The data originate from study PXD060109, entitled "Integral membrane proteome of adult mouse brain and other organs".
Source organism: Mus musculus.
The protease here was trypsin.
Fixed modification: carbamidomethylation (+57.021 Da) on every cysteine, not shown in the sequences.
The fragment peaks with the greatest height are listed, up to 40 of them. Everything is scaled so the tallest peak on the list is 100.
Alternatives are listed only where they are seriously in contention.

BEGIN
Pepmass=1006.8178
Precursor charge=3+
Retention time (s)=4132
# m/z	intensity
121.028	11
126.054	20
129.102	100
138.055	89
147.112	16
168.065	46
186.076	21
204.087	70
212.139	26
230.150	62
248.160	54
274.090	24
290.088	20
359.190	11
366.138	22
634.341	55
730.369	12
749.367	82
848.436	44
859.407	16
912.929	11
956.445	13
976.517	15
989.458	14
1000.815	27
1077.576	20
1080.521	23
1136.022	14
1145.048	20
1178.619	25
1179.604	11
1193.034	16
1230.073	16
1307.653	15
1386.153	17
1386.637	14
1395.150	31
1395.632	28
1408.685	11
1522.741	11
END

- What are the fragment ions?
  147.112 (y1+ +K), 248.160 (y2+ +T), 634.341 (y6+), 749.367 (y7+ +N(+0.98)), 848.436 (y8+ +V), 976.517 (y9+ +K), 1077.576 (y10+ +T), 1178.619 (y11+ +T), 1307.653 (y12+ +E), 1408.685 (y13+ +T), 1522.741 (y14+ +N), 912.929 (y18++), 956.445 (y19++ +S), 1080.521 (y21++ +FT), 1145.048 (y22++ +E), 1230.073 (y24++ +GL), 1395.150 (y27++ +SEN), 230.150 (b2+ +TK), 730.369 (b7+), 859.407 (b8+ +E), 1193.034 (b23++), 1386.153 (b27++), 129.102 (y1-H2O+), 359.190 (y3-H2O+), 1136.022 (y22-H2O++), 1386.637 (y27-NH3++), 212.139 (b2-H2O+), 989.458 (b9-NH3+), 1000.815 (parent-H2O+++)

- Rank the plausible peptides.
  TKSENGLEFTSSGSANTETTKVN(+0.98)GSLETK
ID confidence: very high

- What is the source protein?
  Non-selective voltage-gated ion channel VDAC1 (Vdac1, Q60932), residues 46 to 74.

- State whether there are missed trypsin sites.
  2 (after K2 and K21).

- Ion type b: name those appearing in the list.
  b2, b7, b8, b23 and b27.

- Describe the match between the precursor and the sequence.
  That is an error of +0.1 ppm, since the calculated m/z is 1006.8177.